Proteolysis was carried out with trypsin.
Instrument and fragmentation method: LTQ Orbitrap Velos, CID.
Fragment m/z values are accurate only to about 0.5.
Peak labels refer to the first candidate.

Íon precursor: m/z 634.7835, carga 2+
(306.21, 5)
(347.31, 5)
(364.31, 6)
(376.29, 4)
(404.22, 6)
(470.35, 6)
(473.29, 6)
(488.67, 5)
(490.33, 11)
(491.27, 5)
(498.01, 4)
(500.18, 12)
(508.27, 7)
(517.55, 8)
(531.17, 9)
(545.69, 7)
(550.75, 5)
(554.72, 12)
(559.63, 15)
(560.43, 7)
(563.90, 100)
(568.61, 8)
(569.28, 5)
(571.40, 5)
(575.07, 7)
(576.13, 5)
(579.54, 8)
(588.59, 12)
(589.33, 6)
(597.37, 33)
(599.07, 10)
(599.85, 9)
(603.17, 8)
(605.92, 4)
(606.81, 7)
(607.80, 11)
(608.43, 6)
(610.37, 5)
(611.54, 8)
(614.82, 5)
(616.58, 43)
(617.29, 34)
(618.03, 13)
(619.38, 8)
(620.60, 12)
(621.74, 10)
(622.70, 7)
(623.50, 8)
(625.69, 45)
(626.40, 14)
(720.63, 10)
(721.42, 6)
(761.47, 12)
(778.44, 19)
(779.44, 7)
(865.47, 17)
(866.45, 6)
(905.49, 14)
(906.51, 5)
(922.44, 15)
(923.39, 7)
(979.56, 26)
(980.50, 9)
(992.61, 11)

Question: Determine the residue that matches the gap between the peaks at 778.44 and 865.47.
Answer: Between the peaks lies a gap of 87.03, matching serine (S), for which the residue mass is 87.03.

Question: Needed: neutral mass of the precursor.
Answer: M = (m/z − 1.00728) × 2 = 1267.552 Da.

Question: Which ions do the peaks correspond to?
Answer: b4+ 347.31 | y5+ 364.31 | a5+ 376.29 | b5+ 404.22 | b6-H2O+ 473.29 | y13++ or y7-H2O+ 490.33 | y7+ 508.27 | y14++ 563.90 | b15++ 597.37 | precursor-H2O++ 625.69 | b9+ 761.47 | y10+ 778.44 | y10+ isotope 779.44 | y11+ 865.47 | y11+ isotope 866.45 | b11+ 905.49 | b11+ isotope 906.51 | y12+ 922.44 | y12+ isotope 923.39 | y13+ 979.56 | y13+ isotope 980.50 | b12+ 992.61

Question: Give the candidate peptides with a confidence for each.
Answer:
1. AAFGGSGGRGSSSGGG 99%

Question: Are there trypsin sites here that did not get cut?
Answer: Uncut after R9; total 1.

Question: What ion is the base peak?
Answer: The signal at m/z 563.90 is annotated y14++: the last 14 residues (FGGSGGRGSSSGGG), charge 2+.